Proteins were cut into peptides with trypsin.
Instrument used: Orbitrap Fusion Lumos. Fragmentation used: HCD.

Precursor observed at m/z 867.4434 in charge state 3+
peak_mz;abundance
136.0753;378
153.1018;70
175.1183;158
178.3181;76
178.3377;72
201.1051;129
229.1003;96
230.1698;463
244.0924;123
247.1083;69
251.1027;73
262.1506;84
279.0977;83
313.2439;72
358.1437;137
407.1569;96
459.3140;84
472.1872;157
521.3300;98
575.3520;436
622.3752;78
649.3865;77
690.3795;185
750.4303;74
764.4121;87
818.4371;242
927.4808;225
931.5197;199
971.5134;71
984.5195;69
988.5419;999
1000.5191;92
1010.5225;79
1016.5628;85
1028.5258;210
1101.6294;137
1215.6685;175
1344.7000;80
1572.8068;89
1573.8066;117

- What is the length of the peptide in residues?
  Residue count: 20.

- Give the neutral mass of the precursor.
  Neutral mass = 3 × (m/z − 1.00728) = 2599.308 Da.

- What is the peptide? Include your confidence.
  YDQYK[TMT6plex]TPMENIGLQDSLLSR
Assignment confidence: 0.99

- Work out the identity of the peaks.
  Y immonium	136.0753
y1	175.1183
internal PM-28	201.1051
internal PM	229.1003
intact tag	230.1698
internal DQ	244.0924
a2	251.1027
y2	262.1506
b2	279.0977
internal PME	358.1437
b3	407.1569
internal K[TMT6plex]T	459.3140
internal PMEN	472.1872
internal YK[TMT6plex]	521.3300
y5	575.3520
internal YK[TMT6plex]T	622.3752
internal QYK[TMT6plex]	649.3865
y6	690.3795
internal QYK[TMT6plex]T	750.4303
internal DQYK[TMT6plex]	764.4121
y7	818.4371
b5	927.4808
y8	931.5197
y9-17	971.5134
y9	988.5419
b6-18	1010.5225
b6	1028.5258
y10	1101.6294
y11	1215.6685
y14	1572.8068
y14 isotope	1573.8066

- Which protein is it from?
  DNA replication licensing factor MCM3 (MCM3, P25205), residues 459 to 478.

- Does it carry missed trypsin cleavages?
  Yes: after K5 (1 in all).